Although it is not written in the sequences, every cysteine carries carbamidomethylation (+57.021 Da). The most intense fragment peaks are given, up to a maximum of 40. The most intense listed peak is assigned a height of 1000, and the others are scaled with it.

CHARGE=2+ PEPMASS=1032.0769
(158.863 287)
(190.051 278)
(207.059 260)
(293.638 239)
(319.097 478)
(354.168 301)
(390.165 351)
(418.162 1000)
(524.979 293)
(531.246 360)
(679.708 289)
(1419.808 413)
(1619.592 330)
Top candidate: (ac)-M(ox)EVLLGITGKDFVILAASK (good)
Formula: C94H159N21O28S | Precursor error: +0.4 ppm | Share of listed intensity explained: 59% | Protein match: Proteasome subunit beta (ASPBRDRAFT_44239, A0A1L9UI24) | Location: 1-19 | Protein's organism: Aspergillus brasiliensis | Observed mass: 2062.139 Da | Residues whose order the peaks leave open: G6-K19
Peak labels: 418.16: b3; 319.10: b2; 1419.81: y14; 531.25: b4; 390.17: a3; 190.05: b1

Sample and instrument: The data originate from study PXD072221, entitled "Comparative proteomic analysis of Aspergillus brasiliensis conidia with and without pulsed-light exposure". Sample from Aspergillus brasiliensis CBS 101740. Recorded for this sample: strain: CBS 101740; material: conidia; treatment: pulsed light; dose: 1.24 J/cm2. The proteins were cleaved with trypsin. Tandem mass spectra were obtained on Q Exactive HF.